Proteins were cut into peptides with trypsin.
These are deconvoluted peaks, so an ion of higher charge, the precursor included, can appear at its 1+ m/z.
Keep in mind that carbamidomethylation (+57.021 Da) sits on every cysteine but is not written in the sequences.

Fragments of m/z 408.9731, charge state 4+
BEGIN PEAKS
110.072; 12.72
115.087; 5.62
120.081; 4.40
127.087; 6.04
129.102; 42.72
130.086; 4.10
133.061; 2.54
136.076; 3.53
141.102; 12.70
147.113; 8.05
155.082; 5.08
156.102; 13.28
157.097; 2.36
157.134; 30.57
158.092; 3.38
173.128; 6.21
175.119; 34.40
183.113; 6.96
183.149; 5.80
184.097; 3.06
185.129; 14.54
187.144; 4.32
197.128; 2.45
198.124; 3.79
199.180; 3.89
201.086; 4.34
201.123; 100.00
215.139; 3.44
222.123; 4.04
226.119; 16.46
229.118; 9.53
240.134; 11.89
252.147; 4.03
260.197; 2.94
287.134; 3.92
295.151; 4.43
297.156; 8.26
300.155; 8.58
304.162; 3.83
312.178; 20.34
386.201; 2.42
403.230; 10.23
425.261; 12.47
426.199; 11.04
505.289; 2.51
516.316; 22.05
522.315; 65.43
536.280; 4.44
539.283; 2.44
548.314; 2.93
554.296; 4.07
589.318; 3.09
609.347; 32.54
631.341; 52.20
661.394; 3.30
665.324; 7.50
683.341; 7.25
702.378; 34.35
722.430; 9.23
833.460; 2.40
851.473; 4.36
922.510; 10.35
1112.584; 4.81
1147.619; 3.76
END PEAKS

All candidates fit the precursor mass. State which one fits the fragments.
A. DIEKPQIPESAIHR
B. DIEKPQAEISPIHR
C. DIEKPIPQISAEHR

B, namely DIEKPQAEISPIHR. The b and y ion matches total 6 for A, 10 for B and 4 for C.

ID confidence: 99%
Labelled peaks: immonium H = 110.072; y1-NH3 = 158.092; y1 = 175.119; PQ-CO internal = 198.124; AE internal = 201.086; a2 = 201.123; PQ internal = 226.119; b2 = 229.118; y2-NH3 = 295.151; PQA internal = 297.156; y2 = 312.178; y3 = 425.261; PQAE internal = 426.199; y4-NH3 = 505.289; y4 = 522.315; PQAEI internal = 539.283; y5 = 609.347; y6 = 722.430; y7-H2O = 833.460; y7 = 851.473; y8 = 922.510; y10 = 1147.619